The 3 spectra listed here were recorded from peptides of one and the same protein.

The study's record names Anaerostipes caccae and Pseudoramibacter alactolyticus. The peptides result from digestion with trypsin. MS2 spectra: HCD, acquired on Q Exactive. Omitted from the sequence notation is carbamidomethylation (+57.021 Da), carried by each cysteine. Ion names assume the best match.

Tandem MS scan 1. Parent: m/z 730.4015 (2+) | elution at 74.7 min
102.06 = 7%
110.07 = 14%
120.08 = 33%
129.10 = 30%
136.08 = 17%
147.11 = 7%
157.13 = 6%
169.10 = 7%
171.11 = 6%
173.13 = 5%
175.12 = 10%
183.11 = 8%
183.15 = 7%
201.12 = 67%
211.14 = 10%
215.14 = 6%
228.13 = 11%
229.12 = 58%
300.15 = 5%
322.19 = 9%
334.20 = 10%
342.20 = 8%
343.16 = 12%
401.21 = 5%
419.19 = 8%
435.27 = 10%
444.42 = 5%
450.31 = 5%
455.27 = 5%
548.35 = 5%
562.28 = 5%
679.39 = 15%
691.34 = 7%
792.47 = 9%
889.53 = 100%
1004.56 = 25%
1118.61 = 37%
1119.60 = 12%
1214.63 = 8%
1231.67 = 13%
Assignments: 175.12: y1+; 322.19: y2+; 435.27: y3+; 548.35: y4+; 679.39: y5+; 792.47: y6+; 889.53: y7+; 1004.56: y8+; 1118.61: y9+; 1231.67: y10+; 229.12: b2+; 342.20: b3+; 201.12: a2+; 183.15: int(PI-CO); 211.14: int(PI); 228.13: int(LN); 343.16: int(LND); 455.27: int(PIMI); 120.08: imm. F
Proposed sequence: DLLNDPIMILFR [99%]

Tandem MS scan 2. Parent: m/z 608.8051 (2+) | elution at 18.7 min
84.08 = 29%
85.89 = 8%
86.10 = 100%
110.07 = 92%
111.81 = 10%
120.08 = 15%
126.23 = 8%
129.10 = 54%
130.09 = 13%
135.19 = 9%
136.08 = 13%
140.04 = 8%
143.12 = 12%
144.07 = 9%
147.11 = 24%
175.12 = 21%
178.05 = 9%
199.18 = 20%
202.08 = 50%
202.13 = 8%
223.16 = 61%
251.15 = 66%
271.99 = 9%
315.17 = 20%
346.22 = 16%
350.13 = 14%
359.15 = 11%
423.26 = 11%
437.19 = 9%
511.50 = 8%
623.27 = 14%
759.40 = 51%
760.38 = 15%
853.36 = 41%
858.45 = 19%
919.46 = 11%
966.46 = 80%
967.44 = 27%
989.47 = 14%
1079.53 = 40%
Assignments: 175.12: y1+; 623.27: y5+; 853.36: y7+; 966.46: y8+; 1079.53: y9+; 251.15: b2+; 346.22: b3-H2O+; 223.16: a2+; 86.10: imm. L/I; 110.07: imm. H
Proposed sequence: HLITETMSER [99%]

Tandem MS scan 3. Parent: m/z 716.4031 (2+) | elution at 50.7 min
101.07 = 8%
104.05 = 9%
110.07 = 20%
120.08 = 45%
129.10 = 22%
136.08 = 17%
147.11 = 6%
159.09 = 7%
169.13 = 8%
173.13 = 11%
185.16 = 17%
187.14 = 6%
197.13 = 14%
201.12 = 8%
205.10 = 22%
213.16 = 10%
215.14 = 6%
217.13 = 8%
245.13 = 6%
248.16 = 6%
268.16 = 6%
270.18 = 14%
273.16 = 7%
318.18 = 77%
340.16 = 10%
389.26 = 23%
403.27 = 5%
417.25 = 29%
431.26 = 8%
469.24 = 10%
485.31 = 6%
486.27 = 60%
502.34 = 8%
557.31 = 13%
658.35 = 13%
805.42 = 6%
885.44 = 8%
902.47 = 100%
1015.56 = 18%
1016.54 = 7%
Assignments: 147.11: y1+; 486.27: y4+; 557.31: y5+; 658.35: y6+; 805.42: y7+; 902.47: y8+; 1015.56: y9+; 205.10: b2+; 318.18: b3+; 417.25: b4+; 129.10: y1-H2O+; 469.24: y4-NH3+; 885.44: y8-NH3+; 389.26: a4+; 185.16: int(LV-CO); 213.16: int(LV); 217.13: int(PF-CO); 245.13: int(PF); 270.18: int(GLV); 340.16: int(PNQ); 101.07: imm. Q; 120.08: imm. F
Proposed sequence: FGLVIPFTAPNQK [99%]

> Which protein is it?
Uncharacterized protein (HMP0721_0506, E6MET4, Pseudoramibacter alactolyticus).

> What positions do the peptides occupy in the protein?
DLLNDPIMILFR (18-29), HLITETMSER (331-340), FGLVIPFTAPNQK (360-372).

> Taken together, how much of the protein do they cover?
Residue count: 35 covered of 425 total (8%).